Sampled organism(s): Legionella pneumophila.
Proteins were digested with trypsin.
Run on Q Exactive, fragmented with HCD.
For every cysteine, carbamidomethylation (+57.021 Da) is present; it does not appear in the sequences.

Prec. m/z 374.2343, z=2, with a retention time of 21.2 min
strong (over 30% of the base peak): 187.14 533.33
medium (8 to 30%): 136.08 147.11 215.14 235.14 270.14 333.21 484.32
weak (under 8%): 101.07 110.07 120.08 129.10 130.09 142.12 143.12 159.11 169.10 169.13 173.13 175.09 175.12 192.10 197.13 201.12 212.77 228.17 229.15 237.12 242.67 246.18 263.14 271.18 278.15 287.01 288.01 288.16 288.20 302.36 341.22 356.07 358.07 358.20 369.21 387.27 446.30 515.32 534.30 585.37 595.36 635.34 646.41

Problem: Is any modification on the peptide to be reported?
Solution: None to report.

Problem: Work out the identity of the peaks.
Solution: {"147.11": "y1 +K", "246.18": "y2 +V", "333.21": "y3 +S", "446.30": "y4 +L", "533.33": "y5 +S", "646.41": "y6 +I", "215.14": "b2 +TI", "129.10": "y1-H2O", "130.09": "y1-NH3", "228.17": "y2-H2O", "229.15": "y2-NH3", "515.32": "y5-H2O", "197.13": "b2-H2O", "187.14": "a2", "173.13": "int. IS-CO", "201.12": "int. IS", "270.14": "int. SLS-H2O", "288.16": "int. SLS"}

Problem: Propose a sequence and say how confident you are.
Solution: TISLSVK (confident, 99%)

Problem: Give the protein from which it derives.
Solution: 30S ribosomal protein S1 (rpsA, A0A0C9PEH3), residues 514 to 520; number of other genes with the same peptide: 1.

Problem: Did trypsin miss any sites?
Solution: There are none.

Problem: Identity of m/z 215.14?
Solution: Assignment for m/z 215.14: b2, i.e. the first 2 residues (TI), charge 1+.